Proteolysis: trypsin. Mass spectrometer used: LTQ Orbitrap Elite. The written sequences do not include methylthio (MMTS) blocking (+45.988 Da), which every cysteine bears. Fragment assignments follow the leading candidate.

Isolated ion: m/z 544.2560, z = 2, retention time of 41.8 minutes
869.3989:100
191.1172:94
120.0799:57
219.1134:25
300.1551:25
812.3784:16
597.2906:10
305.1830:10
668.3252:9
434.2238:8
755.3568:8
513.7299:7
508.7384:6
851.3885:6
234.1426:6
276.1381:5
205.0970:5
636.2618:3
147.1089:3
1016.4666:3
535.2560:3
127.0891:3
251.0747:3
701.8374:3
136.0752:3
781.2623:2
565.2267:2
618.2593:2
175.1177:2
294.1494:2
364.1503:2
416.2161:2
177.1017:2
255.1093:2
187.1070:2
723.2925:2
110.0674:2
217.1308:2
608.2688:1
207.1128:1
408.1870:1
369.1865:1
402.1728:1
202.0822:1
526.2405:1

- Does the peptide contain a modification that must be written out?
  None to report.

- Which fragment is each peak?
  234.1426 -> y2 +SK, 305.1830 -> y3 +A, 434.2238 -> y4 +E, 597.2906 -> y5 +Y, 668.3252 -> y6 +A, 755.3568 -> y7 +S, 812.3784 -> y8 +G, 869.3989 -> y9 +G, 1016.4666 -> y10 +F, 508.7384 -> y10^2, 219.1134 -> b2 +AF, 276.1381 -> b3 +G, 416.2161 -> y4-H2O, 851.3885 -> y9-H2O, 402.1728 -> b5-H2O, 191.1172 -> a2, 535.2560 -> p-H2O^2, 177.1017 -> internal FG-CO, 202.0822 -> internal GGS, 205.0970 -> internal FG, 364.1503 -> internal AYE, 120.0799 -> immonium F, 136.0752 -> immonium Y

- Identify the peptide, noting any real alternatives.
  AFGGSAYEASK
Confidence: 0.99
Close rivals: none close

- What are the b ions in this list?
  b2 and b3.

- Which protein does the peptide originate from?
  Sushi domain-containing protein (HPBE_LOCUS17206, A0A183G694), residues 186 to 196.

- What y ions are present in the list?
  y2, y3, y4, y5, y6, y7, y8, y9 and y10.

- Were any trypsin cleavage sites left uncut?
  None were missed.